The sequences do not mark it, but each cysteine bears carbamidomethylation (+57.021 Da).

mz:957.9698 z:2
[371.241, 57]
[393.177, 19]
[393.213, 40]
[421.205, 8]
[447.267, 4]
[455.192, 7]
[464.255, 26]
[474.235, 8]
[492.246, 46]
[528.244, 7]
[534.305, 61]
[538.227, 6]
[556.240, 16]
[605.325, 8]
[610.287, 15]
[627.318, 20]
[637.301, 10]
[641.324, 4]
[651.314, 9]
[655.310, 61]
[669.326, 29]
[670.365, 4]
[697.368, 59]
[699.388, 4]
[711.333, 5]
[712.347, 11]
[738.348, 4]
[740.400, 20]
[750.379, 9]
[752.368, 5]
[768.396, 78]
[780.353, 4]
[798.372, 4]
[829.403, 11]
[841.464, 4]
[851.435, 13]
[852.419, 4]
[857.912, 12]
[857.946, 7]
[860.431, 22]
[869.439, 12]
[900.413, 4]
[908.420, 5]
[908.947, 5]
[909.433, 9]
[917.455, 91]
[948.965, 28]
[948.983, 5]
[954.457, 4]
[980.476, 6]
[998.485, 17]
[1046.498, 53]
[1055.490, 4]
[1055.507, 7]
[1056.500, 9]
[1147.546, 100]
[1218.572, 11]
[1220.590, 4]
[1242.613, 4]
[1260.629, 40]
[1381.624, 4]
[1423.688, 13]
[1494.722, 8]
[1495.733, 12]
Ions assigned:
371.241  y3+ +PVR
534.305  y4+ +Y
697.368  y5+ +Y
860.431  y6+ +Y
917.455  y7+ +G
1046.498  y8+ +E
1147.546  y9+ +T
1260.629  y10+ +L
1423.688  y11+ +Y
712.347  y11++
1494.722  y12+ +A
829.403  y13++ +Y
857.912  y14++ +G
421.205  b4+
492.246  b5+ +A
655.310  b6+ +Y
768.396  b7+ +L
869.439  b8+ +T
998.485  b9+ +E
1055.507  b10+ +G
1218.572  b11+ +Y
1381.624  b12+ +Y
1242.613  y10-H2O+
474.235  b5-H2O+
637.301  b6-H2O+
750.379  b7-H2O+
851.435  b8-H2O+
980.476  b9-H2O+
393.213  a4+
464.255  a5+
627.318  a6+
740.400  a7+
948.965  parent-H2O++
393.177  internal TGYA
455.192  internal GYAY
1495.733  y12+ M+1
Hits:
#1 VTGYAYLTEGYYYPVR (99%)
PTMs: none | Error: +2.7 ppm | Matched intensity: 84% | Backbone bonds with an ion: 12 of 15 | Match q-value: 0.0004 | Order not fixed by the main ion series: V1-T2, P14-R16

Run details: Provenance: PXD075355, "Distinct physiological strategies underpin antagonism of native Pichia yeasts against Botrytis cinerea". The study's record names Pichia kudriavzevii and Pichia kluyveri. Tryptic peptides (200 ng) separated on nanoElute C18 column with 20-min gradient; timsTOF Pro 2, DDA-PASEF, m/z 100–1700, label-free; identification with PEAKS. Experimental condition: material: cells from culture; treatment: mono-culture. The protease here was trypsin. The mass spectrometer was timsTOF Pro.